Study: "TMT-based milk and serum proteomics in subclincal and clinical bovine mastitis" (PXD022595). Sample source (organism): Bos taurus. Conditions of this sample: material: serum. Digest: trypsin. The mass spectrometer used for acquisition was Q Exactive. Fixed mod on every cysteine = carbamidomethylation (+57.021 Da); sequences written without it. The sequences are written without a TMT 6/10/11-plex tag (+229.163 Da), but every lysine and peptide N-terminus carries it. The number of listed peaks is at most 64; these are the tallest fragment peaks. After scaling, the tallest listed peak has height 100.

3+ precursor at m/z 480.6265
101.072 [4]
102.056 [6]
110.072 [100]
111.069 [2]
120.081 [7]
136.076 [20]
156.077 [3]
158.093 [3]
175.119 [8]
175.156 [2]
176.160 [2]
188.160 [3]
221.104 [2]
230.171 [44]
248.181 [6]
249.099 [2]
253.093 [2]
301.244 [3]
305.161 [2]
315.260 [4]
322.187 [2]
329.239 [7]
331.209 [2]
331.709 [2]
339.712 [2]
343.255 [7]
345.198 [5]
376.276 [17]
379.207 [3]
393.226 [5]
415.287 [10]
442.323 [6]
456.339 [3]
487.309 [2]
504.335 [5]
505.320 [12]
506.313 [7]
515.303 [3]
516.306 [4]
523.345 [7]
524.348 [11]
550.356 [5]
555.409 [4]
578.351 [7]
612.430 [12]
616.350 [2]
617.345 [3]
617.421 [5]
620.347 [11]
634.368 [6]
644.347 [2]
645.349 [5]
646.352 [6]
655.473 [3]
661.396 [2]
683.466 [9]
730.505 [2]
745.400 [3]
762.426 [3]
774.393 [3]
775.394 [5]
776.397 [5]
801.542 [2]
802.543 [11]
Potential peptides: {"VILGAHN(+0.98)EK": "99%"}
Modified residues: deamidation on N7; Elemental formula: C59[13C]8H112N14[15N]2O18; Calculated monoisotopic mass: 1438.8550 Da; Mass error: +1.9 ppm; Intensity explained: 52%; Protein's organism: Bos taurus; Precursor neutral mass: 1438.858 Da
Labelled peaks:
101.072 [4] unassigned
102.056 [6] imm(E)
110.072 [100] imm(H)
111.069 [2] unassigned
120.081 [7] unassigned
136.076 [20] unassigned
156.077 [3] unassigned
158.093 [3] unassigned
175.119 [8] unassigned
175.156 [2] unassigned
176.160 [2] unassigned
188.160 [3] unassigned
221.104 [2] unassigned
230.171 [44] intact tag
248.181 [6] unassigned
249.099 [2] unassigned
253.093 [2] int. HN(+0.98)
301.244 [3] a1
305.161 [2] unassigned
315.260 [4] unassigned
322.187 [2] unassigned
329.239 [7] b1
331.209 [2] unassigned
331.709 [2] unassigned
339.712 [2] unassigned
343.255 [7] unassigned
345.198 [5] unassigned
376.276 [17] y1
379.207 [3] y4++
393.226 [5] unassigned
415.287 [10] unassigned
442.323 [6] b2
456.339 [3] unassigned
487.309 [2] y2-H2O
504.335 [5] unassigned
505.320 [12] y2
506.313 [7] unassigned
515.303 [3] unassigned
516.306 [4] unassigned
523.345 [7] unassigned
524.348 [11] unassigned
550.356 [5] unassigned
555.409 [4] b3
578.351 [7] unassigned
612.430 [12] b4
616.350 [2] unassigned
617.345 [3] unassigned
617.421 [5] unassigned
620.347 [11] y3
634.368 [6] unassigned
644.347 [2] unassigned
645.349 [5] unassigned
646.352 [6] unassigned
655.473 [3] a5
661.396 [2] unassigned
683.466 [9] b5
730.505 [2] unassigned
745.400 [3] unassigned
762.426 [3] unassigned
774.393 [3] unassigned
775.394 [5] unassigned
776.397 [5] unassigned
801.542 [2] unassigned
802.543 [11] unassigned